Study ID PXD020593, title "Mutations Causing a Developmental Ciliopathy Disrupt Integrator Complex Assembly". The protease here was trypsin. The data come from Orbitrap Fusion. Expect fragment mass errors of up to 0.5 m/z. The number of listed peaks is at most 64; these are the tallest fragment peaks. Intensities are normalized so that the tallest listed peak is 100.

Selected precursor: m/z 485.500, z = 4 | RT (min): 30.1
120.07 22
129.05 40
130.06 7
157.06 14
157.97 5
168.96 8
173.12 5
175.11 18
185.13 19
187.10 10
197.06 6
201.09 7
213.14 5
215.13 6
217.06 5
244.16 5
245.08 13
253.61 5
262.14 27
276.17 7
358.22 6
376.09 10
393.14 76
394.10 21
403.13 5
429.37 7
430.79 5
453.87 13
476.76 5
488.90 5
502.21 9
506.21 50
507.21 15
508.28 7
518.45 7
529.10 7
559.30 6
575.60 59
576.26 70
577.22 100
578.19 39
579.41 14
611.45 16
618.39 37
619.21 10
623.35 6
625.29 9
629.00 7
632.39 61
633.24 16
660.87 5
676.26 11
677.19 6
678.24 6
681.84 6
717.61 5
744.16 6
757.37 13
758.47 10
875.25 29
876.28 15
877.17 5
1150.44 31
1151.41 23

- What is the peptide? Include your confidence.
  FKMDRLDEDIVALMSR
Est. probability: 99%
Other candidates: none

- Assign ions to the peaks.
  {"imm(F)": 120.07, "y1-H2O": 157.06, "y1": 175.11, "y3^2": 197.06, "y2-H2O": 244.16, "y2-NH3": 245.08, "y4^2": 253.61, "y2": 262.14, "b2": 276.17, "y3-NH3": 376.09, "y3": 393.14, "y3 M+1": 394.10, "b7^2": 453.87, "y4": 506.21, "y4 M+1": 507.21, "b8^2": 518.45, "y5-H2O": 559.30, "b9^2": 576.26, "y5": 577.22, "y5 M+1": 578.19, "b10^2": 632.39, "y6": 676.26, "y6 M+1": 677.19, "b11^2": 681.84, "b9": 1150.44, "b9 M+1": 1151.41}